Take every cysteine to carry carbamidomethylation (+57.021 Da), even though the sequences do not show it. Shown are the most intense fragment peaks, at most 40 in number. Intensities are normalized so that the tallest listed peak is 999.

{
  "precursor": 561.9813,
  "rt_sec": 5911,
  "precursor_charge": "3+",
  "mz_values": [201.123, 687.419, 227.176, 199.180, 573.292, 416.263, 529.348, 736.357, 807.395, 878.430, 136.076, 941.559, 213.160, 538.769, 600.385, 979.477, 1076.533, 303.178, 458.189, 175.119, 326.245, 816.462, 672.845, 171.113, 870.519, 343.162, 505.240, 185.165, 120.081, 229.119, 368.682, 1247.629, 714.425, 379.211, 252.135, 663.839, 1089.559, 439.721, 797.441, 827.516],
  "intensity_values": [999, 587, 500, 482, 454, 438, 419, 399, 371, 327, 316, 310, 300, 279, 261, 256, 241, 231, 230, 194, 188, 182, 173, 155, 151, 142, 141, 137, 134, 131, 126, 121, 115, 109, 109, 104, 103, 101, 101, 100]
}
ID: LLLPSASDAESALLQR (0.99)
Molecular formula: C73H126N20O25
Error: +1.1 ppm
Matched intensity: 40%
Cleavages seen: 12 of 15
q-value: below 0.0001
Peak identities: y1 = 175.119, y2 = 303.178, y3 = 416.263, y4 = 529.348, y5 = 600.385, y6 = 687.419, y7 = 816.462, y10 = 1089.559, y12 = 1247.629, y13^2 = 672.845, b2 = 227.176, b8 = 797.441, y13-18^2 = 663.839, a2 = 199.180, int. PSASD = 458.189
Further peaks fit a co-eluting peptide: DLNLLRPIYAPTAAYGHFGR (4+, m/z 562.05): b2 = 229.119, b3 = 343.162, y3 = 379.211, y5 = 573.292, y6 = 736.357, y7 = 807.395, y8 = 878.430, y9 = 979.477, y10 = 1076.533

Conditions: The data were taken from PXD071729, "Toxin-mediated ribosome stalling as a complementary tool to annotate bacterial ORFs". Source species: Mycobacterium tuberculosis H37Rv. For digestion, trypsin was used. MS instrument: Orbitrap Eclipse.